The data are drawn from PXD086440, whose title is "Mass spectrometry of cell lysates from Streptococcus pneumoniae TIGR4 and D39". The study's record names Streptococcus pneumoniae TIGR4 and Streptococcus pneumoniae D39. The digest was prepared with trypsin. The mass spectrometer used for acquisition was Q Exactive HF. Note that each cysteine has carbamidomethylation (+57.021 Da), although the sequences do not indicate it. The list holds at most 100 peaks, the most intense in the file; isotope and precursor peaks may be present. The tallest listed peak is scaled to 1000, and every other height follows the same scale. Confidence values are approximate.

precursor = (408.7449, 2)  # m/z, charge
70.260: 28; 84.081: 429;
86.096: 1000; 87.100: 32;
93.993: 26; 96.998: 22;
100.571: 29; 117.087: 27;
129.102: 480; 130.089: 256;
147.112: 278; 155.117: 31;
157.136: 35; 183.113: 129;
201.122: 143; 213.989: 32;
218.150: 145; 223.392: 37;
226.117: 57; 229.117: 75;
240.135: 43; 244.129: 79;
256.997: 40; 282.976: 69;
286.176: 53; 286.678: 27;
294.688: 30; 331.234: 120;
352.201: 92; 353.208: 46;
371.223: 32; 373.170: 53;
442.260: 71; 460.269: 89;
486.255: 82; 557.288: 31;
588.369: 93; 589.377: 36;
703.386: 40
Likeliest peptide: LDKELAK
ID confidence: secure
Mods: none
Elemental formula: C36H65N9O12
Explained intensity: 78%
Bonds covered: 6 of 6
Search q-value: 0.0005
Source protein: Valine--tRNA ligase (valS, Q97S45)
Residues: 822-828
Species: Streptococcus pneumoniae
Identified fragments:
ion	m/z
y1+	147.11
y2+	218.15
y3+	331.23
y4+	460.27
y5+	588.37
y5++	294.69
y6+	703.39
y6++	352.20
b2+	229.12
b4+	486.26
y1-H2O+	129.10
y4-H2O+	442.26
y5-NH3++	286.18
a2+	201.12
int(DK)	244.13
int(DKE)	373.17
imm K-NH3	84.08
imm L/I	86.10
imm L/I 13C	87.10
y5-NH3++ 13C	286.68
y5+ 13C	589.38